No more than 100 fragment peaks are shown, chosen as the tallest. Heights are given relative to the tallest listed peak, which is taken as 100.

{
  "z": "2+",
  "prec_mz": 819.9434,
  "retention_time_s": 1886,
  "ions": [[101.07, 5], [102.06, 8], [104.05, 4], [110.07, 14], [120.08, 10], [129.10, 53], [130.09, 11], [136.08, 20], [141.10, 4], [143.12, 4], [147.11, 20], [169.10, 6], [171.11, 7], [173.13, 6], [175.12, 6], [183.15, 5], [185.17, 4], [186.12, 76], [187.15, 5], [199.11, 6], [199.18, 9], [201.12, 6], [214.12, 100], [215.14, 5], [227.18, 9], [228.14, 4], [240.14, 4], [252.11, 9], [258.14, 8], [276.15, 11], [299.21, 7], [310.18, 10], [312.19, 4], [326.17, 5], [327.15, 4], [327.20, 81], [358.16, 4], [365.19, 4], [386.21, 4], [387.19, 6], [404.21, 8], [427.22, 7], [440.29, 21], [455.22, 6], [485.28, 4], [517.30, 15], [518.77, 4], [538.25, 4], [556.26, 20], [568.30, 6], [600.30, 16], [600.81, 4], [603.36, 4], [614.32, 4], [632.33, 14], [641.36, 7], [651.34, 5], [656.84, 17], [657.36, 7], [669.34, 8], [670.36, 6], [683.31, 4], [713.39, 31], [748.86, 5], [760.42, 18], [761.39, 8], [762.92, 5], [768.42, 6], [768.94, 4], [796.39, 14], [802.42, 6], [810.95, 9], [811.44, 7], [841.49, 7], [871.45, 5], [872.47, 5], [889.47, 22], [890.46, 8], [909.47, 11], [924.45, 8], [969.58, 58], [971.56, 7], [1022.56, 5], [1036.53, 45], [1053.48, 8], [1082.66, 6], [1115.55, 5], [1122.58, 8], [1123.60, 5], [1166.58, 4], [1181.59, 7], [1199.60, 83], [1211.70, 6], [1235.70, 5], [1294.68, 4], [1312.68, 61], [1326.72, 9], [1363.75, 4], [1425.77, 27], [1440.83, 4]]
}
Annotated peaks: {"147.11": "y1+ +K", "276.15": "y2+ +E", "404.21": "y3+ +Q", "517.30": "y4+ +I", "632.33": "y5+ +D", "760.42": "y6+ +K", "889.47": "y7+ +E", "1036.53": "y8+ +F", "518.77": "y8++", "1199.60": "y9+ +Y", "600.30": "y9++", "1312.68": "y10+ +I", "656.84": "y10++", "1425.77": "y11+ +I", "713.39": "y11++", "762.92": "y12++ +V", "214.12": "b2+ +NV", "327.20": "b3+ +I", "440.29": "b4+ +I", "603.36": "b5+ +Y", "1122.58": "b9+", "129.10": "y1-H2O+", "130.09": "y1-NH3+", "258.14": "y2-H2O+", "386.21": "y3-H2O+", "387.19": "y3-NH3+", "614.32": "y5-H2O+", "871.45": "y7-H2O+", "1181.59": "y9-H2O+", "1294.68": "y10-H2O+", "310.18": "b3-NH3+", "186.12": "a2+", "299.21": "a3+", "811.44": "p-NH3++", "199.18": "II-CO internal", "227.18": "II internal", "101.07": "imm(Q)", "102.06": "imm(E)", "120.08": "imm(F)", "136.08": "imm(Y)"}
Match: NVIIYFEKDIQEK
Confidence: 99%
Modified residues: none
Monoisotopic mass: 1637.8665 Da
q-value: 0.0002
Protein: protein-glutamate O-methyltransferase (cheR, Q6LYQ8)
Taxon: Methanococcus maripaludis
Observed mass: 1637.872 Da
Probably mixed in: TPIDEIPVEIVERK (2+, m/z 819.46): b2+ 199.11, b3+ 312.19, b4+ 427.22, b5+ 556.26, b6+ 669.34, y8+ 969.58, y9+ 1082.66, y10+ 1211.70, y11+ 1326.72

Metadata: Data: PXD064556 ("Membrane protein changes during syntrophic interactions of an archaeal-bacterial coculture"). Organisms in this study: Nitratidesulfovibrio vulgaris str. Hildenborough and Methanococcus maripaludis S2. Protein cleavage by trypsin. The spectra come from Orbitrap Exploris 480, and fragmentation was by HCD.